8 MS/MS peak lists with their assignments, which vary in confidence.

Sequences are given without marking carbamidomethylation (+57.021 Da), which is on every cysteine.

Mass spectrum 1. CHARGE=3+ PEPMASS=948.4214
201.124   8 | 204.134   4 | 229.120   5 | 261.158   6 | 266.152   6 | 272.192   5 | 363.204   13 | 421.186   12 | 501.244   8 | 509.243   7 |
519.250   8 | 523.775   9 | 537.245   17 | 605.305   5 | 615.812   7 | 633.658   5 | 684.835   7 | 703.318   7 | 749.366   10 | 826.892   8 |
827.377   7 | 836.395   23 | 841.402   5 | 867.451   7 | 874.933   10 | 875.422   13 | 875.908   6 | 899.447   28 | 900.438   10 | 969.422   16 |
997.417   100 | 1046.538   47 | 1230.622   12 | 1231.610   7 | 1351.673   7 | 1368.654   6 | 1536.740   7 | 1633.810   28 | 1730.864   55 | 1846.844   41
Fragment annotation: int. LS at 201.12, y2 at 204.13, y3 at 261.16, int. PPA at 266.15, int. PPPA at 363.20, y4 at 421.19, y11++ at 523.78, b6 at 537.25, y6 at 605.31, y13++ at 615.81, b8-H3PO4 at 703.32, y8 at 749.37, y9 at 836.40, y19-H3PO4++ at 874.93, b10-H3PO4 at 899.45, a10 at 969.42, b10 at 997.42, y11 at 1046.54, y13 at 1230.62, y19 at 1846.84
Top candidate: GGPTSHPS[Phospho]PVPPPASS[Phospho]PSPLSGSALCGGK (0.70); GGPTSHPS[Phospho]PVPPPAS[Phospho]SPSPLSGSALCGGK (0.15)
Same sequence; the site is what is uncertain.

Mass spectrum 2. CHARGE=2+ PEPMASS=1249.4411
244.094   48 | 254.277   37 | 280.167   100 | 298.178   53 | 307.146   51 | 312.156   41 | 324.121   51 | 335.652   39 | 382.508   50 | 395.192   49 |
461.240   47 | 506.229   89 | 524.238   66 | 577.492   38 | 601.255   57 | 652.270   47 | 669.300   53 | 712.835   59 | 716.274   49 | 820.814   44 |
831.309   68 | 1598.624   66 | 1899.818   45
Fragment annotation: b2 at 244.09, int. PVT-H2O at 280.17, int. PVT at 298.18, y2 at 307.15, int. DPV at 312.16, b3-NH3 at 324.12, b5-NH3 at 524.24, y4 at 601.26, y5 at 716.27, y6 at 831.31
Top candidate: QDPVTY[Phospho]IS[Phospho]ETDEEDDFM[Oxidation]CK (0.40); QDPVTY[Phospho]ISET[Phospho]DEEDDFM[Oxidation]CK (0.25); QDPVTYIS[Phospho]ET[Phospho]DEEDDFM[Oxidation]CK (0.25); none of these (0.10)
Same sequence; the site is what is uncertain.

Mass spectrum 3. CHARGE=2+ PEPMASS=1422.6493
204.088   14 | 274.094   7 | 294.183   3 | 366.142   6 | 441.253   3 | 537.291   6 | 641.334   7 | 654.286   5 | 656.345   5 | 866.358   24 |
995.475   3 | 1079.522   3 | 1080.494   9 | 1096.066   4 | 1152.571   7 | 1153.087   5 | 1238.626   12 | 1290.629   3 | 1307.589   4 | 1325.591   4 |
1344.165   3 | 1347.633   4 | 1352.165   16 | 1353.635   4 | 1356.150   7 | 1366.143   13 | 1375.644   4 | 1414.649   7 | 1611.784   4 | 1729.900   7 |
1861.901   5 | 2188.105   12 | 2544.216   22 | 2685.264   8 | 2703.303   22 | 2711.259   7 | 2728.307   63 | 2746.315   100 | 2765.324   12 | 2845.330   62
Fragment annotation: y2 at 294.18, y3 at 441.25, y5 at 656.35, y23-H2O at 2544.22
Top candidate: T[Phospho]TSGDDACNLTSFRPATLTVTNFFK (0.15); TTS[Phospho]GDDACNLTSFRPATLTVTNFFK (0.15); TTSGDDACNLTSFRPAT[Phospho]LTVTNFFK (0.10); TTSGDDACNLTS[Phospho]FRPATLTVTNFFK (0.05); none of these (0.55)
Same sequence; the site is what is uncertain.

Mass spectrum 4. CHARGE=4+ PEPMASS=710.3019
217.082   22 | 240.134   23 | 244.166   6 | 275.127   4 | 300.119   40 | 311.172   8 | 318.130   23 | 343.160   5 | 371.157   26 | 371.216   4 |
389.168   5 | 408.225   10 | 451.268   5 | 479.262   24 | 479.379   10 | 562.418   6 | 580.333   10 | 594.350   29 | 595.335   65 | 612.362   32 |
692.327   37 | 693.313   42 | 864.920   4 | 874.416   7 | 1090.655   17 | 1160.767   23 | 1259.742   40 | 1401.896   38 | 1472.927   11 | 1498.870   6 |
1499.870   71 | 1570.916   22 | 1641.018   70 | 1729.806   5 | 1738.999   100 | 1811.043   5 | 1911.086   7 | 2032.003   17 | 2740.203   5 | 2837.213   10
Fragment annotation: y2 at 244.17, b2 at 275.13, y16-H2O++ at 864.92, y8 at 874.42, y16-NH3 at 1729.81
Top candidate: HHY[Phospho]DSDEKSETRENGVTDDLDAPK (0.45); HHYDSDEKS[Phospho]ETRENGVTDDLDAPK (0.05); HHYDS[Phospho]DEKSETRENGVTDDLDAPK (0.05); none of these (0.45)
Same sequence; the site is what is uncertain.

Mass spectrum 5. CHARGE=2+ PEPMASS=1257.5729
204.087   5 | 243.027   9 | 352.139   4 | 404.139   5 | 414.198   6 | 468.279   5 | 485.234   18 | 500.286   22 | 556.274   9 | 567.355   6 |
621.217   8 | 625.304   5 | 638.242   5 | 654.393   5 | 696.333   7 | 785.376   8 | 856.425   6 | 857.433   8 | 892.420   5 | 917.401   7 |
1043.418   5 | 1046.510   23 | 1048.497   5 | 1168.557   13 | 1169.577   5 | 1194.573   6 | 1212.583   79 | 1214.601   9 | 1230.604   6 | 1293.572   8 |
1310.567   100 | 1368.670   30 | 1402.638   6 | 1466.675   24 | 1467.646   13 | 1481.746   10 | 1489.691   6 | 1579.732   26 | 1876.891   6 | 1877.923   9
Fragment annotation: int. PSIIG at 468.28, y4 at 500.29, int. PSIIGV at 567.36, b6-NH3 at 621.22, b6 at 638.24, b9-H2O at 917.40, b10 at 1048.50, y11-H3PO4 at 1212.58, y11 at 1310.57, y13-H3PO4 at 1368.67, y13 at 1466.68, y14-H3PO4 at 1481.75, y14 at 1579.73, y17 at 1876.89
Top candidate: SFNSDSPSIIGVPSETQTS[Phospho]PVER (0.30); SFNSDSPSIIGVPS[Phospho]ETQTSPVER (0.20); none of these (0.50)
Same sequence; the site is what is uncertain.

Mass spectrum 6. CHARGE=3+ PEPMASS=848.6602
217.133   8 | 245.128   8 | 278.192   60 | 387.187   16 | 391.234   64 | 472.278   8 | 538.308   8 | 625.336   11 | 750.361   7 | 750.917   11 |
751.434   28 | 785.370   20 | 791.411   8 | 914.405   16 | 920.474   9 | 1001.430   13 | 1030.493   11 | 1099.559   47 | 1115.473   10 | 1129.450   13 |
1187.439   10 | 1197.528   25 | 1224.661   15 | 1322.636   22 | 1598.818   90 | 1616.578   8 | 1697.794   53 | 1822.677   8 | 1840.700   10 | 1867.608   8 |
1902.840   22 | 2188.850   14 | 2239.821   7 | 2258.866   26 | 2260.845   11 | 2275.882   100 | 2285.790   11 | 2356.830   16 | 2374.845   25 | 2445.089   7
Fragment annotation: y3 at 391.23, y4 at 538.31, y5 at 625.34, y6 at 785.37, y7 at 914.41, y8 at 1001.43, y9 at 1115.47, b11-H3PO4 at 1129.45, y20++ at 1187.44, y16-H3PO4 at 1840.70, y19-H3PO4 at 2188.85, y20-H3PO4 at 2275.88, y20-NH3 at 2356.83
Top candidate: AVSGYQS[Phospho]HDDSSDNSECSFPFK (0.35); AVSGYQSHDDS[Phospho]SDNSECSFPFK (0.30); AVSGYQSHDDSS[Phospho]DNSECSFPFK (0.20); AVS[Phospho]GYQSHDDSSDNSECSFPFK (0.15)
Same sequence; the site is what is uncertain.

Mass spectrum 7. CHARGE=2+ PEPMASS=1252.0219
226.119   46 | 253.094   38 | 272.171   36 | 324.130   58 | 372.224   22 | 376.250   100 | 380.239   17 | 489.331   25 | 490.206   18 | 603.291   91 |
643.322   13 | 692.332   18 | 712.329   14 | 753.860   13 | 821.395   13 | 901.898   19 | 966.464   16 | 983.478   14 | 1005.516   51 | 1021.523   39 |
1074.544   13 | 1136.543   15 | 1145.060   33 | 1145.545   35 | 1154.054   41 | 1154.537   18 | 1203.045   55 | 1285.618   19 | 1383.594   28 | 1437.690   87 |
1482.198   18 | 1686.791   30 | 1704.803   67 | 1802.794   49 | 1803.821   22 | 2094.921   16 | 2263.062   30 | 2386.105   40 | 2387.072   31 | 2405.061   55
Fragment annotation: b2 at 253.09, b3 at 324.13, b5-H3PO4 at 490.21, b6-H3PO4 at 603.29, y14-H3PO4++ at 753.86, y7 at 821.40, y16++ at 901.90, y9 at 1021.52, y10 at 1136.54, y21-H3PO4++ at 1145.55, prec-H3PO4++ at 1203.05, y13 at 1437.69, y16-H3PO4 at 1704.80, y16 at 1802.79
Top candidate: DHAPS[Phospho]IPTS[Phospho]PFGDSLESSTELR (0.90)
Modifications: phosphorylation on S5 and phosphorylation on S9

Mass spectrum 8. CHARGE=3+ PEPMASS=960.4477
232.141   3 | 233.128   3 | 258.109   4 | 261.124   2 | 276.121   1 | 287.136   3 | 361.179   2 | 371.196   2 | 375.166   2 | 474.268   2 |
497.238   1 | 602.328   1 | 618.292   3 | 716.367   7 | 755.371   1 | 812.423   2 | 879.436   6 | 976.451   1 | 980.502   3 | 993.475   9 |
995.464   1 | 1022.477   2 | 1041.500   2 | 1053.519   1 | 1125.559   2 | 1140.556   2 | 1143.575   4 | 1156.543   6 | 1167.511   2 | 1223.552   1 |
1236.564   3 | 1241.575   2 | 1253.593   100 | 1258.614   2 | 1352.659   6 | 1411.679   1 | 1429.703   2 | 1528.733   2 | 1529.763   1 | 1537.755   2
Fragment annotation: y2 at 232.14, int. PY-CO at 233.13, b3-H2O at 258.11, int. PY at 261.12, b3 at 276.12, int. TGQ at 287.14, y3 at 361.18, b4-H2O at 371.20, int. PYN at 375.17, y4 at 474.27, y8++ at 497.24, y5 at 602.33, y10-H2O++ at 618.29, y6 at 716.37, b9-H3PO4 at 812.42, y7 at 879.44, y8-NH3 at 976.45, b11-H3PO4 at 980.50, y8 at 993.48, b12-H3PO4 at 1143.58, y9 at 1156.54, b12-H2O at 1223.55, y10-NH3 at 1236.56, y10 at 1253.59, y11 at 1352.66, b15-H3PO4 at 1429.70, y13 at 1537.76
Top candidate: TSSISGPLS[Phospho]PAYTGQVPYNYNQLEGR (0.70); TSSIS[Phospho]GPLSPAYTGQVPYNYNQLEGR (0.20)
Same sequence; the site is what is uncertain.

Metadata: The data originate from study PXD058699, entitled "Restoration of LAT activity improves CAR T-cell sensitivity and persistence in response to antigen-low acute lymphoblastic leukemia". Sample source (organism): Homo sapiens. The peptides come from proteins digested with trypsin. Acquisition was done on Q Exactive HF-X. Peaks come from MaxQuant's processed lists, in which most multiply charged fragments are given as 1+.